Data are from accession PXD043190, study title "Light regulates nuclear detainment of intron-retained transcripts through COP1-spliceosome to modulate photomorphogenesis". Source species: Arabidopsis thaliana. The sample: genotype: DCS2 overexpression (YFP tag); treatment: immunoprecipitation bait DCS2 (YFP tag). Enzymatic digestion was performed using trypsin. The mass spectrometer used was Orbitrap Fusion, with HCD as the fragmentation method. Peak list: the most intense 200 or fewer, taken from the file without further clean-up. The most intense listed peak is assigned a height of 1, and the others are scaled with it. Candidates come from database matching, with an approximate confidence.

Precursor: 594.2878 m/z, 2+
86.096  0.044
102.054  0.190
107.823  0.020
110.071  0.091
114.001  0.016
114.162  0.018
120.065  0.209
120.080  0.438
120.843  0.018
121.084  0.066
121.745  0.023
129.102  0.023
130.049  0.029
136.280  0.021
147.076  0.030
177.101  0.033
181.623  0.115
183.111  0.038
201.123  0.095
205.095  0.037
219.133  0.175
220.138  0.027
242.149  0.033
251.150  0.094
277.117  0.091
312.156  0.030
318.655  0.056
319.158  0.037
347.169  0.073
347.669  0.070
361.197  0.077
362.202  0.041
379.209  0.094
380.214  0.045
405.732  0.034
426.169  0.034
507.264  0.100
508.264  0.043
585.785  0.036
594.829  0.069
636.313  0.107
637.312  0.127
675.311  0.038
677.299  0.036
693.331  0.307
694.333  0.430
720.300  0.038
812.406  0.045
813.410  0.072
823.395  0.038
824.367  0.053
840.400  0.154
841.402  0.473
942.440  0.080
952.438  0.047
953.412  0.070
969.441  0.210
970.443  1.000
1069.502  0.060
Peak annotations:
* 120.07 = y1 +T
* 219.13 = y2 +V
* 251.15 = b2 +HL
* 379.21 = b3 +Q
* 507.26 = b4 +Q
* 636.31 = b5 +E
* 318.66 = b5^2
* 693.33 = b6 +G
* 347.17 = b6^2
* 840.40 = b7 +F
* 969.44 = b8 +E
* 102.05 = y1-H2O
* 201.12 = y2-H2O
* 361.20 = b3-H2O
* 812.41 = a7
* 177.10 = GF-CO internal
* 205.10 = GF internal
* 242.15 = LQ internal
* 277.12 = FE internal
* 86.10 = L/I immonium
* 110.07 = H immonium
* 120.08 = F immonium
* 121.08 = F immonium iso1
* 220.14 = y2 iso1
* 319.16 = b5^2 iso1
* 362.20 = b3-H2O iso1
* 380.21 = b3 iso1
* 508.26 = b4 iso1
Best hit: HLQQEGFEVT
Match confidence: firm
PTMs: none | Elemental formula: C52H78N14O18 | Mass error: -0.7 ppm | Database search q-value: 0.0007 | Precursor neutral mass: 1186.561 Da | Termini: one end was not made by the enzyme